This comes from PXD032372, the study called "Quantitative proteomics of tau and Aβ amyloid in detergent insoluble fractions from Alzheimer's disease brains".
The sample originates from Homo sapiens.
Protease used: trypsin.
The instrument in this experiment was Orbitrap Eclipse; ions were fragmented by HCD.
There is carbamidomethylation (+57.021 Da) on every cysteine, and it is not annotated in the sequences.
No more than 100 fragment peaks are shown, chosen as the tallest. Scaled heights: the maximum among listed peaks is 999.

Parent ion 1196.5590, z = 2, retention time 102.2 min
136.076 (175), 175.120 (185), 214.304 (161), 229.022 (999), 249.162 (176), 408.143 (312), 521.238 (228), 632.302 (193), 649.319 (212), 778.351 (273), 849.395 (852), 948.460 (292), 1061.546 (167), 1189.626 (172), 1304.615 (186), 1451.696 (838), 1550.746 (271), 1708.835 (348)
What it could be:
1. IYEDYGTVFDQLVAEQSGTEK (confidence 99%)
Monoisotopic mass: 2391.1118 Da
Error: -3.5 ppm
Explained intensity: 66%
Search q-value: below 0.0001
Source protein: Rho guanine nucleotide exchange factor TIAM2 (TIAM2, Q8IVF5)
Observed mass: 2391.103 Da
Stretches of unproven order: I1-Y5, G6-T7, Q16-K21
Fragment annotation: Imm-Y 136.076 | a2 249.162 | y6 649.319 | y7 778.351 | y8 849.395 | y9 948.460 | y10 1061.546 | y11 1189.626 | y12 1304.615 | y13 1451.696 | y14 1550.746 | y16 1708.835